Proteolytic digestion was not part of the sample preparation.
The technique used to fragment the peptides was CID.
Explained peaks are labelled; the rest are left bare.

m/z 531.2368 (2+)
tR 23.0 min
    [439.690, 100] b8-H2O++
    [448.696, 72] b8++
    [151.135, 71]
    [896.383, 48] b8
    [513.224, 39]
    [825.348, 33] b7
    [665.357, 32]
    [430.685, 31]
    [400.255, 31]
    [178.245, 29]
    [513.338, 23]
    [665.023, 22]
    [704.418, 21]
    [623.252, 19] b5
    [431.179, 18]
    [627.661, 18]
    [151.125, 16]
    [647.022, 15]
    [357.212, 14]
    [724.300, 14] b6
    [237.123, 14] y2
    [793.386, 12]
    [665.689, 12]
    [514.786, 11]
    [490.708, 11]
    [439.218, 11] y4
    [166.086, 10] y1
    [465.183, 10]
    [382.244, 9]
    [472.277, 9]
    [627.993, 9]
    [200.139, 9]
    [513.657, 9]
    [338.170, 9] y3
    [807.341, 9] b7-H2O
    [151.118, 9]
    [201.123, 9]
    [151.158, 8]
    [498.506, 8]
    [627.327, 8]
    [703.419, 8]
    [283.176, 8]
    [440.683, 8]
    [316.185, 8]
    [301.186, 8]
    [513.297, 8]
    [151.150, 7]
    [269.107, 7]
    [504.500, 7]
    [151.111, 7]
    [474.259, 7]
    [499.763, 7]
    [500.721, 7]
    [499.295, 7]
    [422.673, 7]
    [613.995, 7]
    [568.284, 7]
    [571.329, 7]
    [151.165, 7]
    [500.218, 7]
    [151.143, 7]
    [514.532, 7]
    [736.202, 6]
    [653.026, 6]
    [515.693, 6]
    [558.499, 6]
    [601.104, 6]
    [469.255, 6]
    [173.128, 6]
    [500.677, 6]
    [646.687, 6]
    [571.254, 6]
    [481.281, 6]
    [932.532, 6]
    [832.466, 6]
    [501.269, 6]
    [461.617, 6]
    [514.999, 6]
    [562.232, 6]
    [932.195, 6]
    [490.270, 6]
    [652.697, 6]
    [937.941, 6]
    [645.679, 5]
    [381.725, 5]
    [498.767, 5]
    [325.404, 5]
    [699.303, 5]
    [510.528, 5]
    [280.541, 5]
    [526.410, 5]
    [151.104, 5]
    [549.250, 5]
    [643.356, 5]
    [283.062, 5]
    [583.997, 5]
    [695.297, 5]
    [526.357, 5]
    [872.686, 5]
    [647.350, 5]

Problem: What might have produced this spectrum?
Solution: DHNQQTTAF [confident, 99%]

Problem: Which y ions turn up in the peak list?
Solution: y1, y2, y3 and y4.

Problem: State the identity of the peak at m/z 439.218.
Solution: Peak m/z 439.218 -> y4: the last 4 residues (TTAF), charge 1+.

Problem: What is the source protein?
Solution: Pleckstrin homology domain-containing family A member 7 (PLEKHA7, Q6IQ23), residues 74 to 82.

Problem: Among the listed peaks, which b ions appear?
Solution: b5, b6, b7 and b8.